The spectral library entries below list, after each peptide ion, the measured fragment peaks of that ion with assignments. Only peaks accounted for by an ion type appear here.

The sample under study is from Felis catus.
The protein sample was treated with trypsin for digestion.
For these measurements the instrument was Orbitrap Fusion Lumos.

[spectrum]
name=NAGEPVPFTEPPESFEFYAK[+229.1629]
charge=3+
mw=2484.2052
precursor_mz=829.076
        mz      Abund        ion
================================
   102.055          7     imm(E)
   120.080         53     imm(F)
   136.075         27     imm(Y)
   158.092         15         a2
   169.133         11 internal-PV-CO
   186.087         31         b2
   197.127          7 internal-PV
   207.112          9 internal-SF-CO
   217.133         12 internal-PF-CO
   225.097          7     b3-H2O
   227.102         13 internal-EP
   230.169         36    tag ion
   235.107          7 internal-SF
   243.108         11         b3
   245.128         13 internal-PF
   249.122          9 internal-FT
   277.118          8 internal-FE
   284.122         11 internal-GEP
   324.154         23 internal-EPP
   328.165         10 internal-PFT-H2O
   346.176          9 internal-PFT
   372.150         20         b4
   376.275         97         y1
   411.188         11 internal-PPES
   447.312        100         y2
   475.217         16 internal-PFTE
   568.271         20         b6
   610.375         95         y3
   687.296         26 internal-PPESFE
   722.370         43     y10^2+
   757.442         57         y4
   886.485         26         y5
  1042.481         15        b10
  1120.584          9         y7
  1443.732         12        y10
Certainty: 0.99

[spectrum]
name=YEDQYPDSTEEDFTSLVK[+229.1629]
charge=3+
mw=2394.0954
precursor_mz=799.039
        mz      Abund        ion
================================
   101.071         12     imm(Q)
   102.055          9     imm(E)
   120.080         61     imm(F)
   136.075         30     imm(Y)
   213.087         10 internal-PD
   230.170         47    tag ion
   244.092         13 internal-DQ
   265.117          6         a2
   293.112         14         b2
   300.117          9 internal-PDS
   376.275         88         y1
   475.343        100         y2
   536.197         15         b4
   588.426         19         y3
   640.333         14  y9-NH3^2+
   675.459         38         y4
   699.259         12         b5
   776.506         23         y5
   923.574         11         y6
Certainty: 0.99

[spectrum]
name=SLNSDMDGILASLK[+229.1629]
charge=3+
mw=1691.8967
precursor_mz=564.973
        mz      Abund        ion
================================
   104.053          3     imm(M)
   157.133          5 internal-LA-CO
   159.076          3 internal-AS
   173.128         60         a2
   185.128          5 internal-LA
   201.123         16         b2
   202.081          6 internal-NS
   230.169         15    tag ion
   245.183          3      y2^2+
   247.074          3 internal-DM
   304.095          3 internal-MDG
   315.166          4         b3
   315.212          2  y4-H2O^2+
   317.108          5 internal-NSD
   376.275        100         y1
   419.121          3 internal-DMDG
   489.358         43         y2
   499.212          4     b5-H2O
   517.224          4         b5
   558.379          4     y3-H2O
   576.390         89         y3
   629.416         10     y4-H2O
   630.250          2     b6-H2O
   647.426         68         y4
   742.499          9     y5-H2O
   760.509         26         y5
   802.299          9     b8-H2O
   803.287          7     b8-NH3
   820.310         11         b8
   905.397          2         a9
   915.383          5     b9-H2O
   916.371          6     b9-NH3
   930.616          2         y7
   933.391          9         b9
Certainty: 0.99

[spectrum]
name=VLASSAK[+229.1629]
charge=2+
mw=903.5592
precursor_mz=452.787
        mz      Abund        ion
================================
   147.076          1 internal-SS-CO
   157.133          5 internal-LA-CO
   159.076          6 internal-AS
   175.071          2 internal-SS
   185.128          6 internal-LA
   185.165         74         a2
   213.159         51         b2
   230.170         11    tag ion
   254.150          1 internal-LAS-H2O
   272.160          2 internal-LAS
   284.197          6         b3
   302.187          3  y4-H2O^2+
   337.705          3  y5-H2O^2+
   376.275         33         y1
   394.247          1  y6-H2O^2+
   447.312         33         y2
   516.334          3     y3-H2O
   534.344         42         y3
   603.365          4     y4-H2O
   621.376         66         y4
   674.402          9     y5-H2O
   692.413        100         y5
   805.496          4         y6
Certainty: 0.99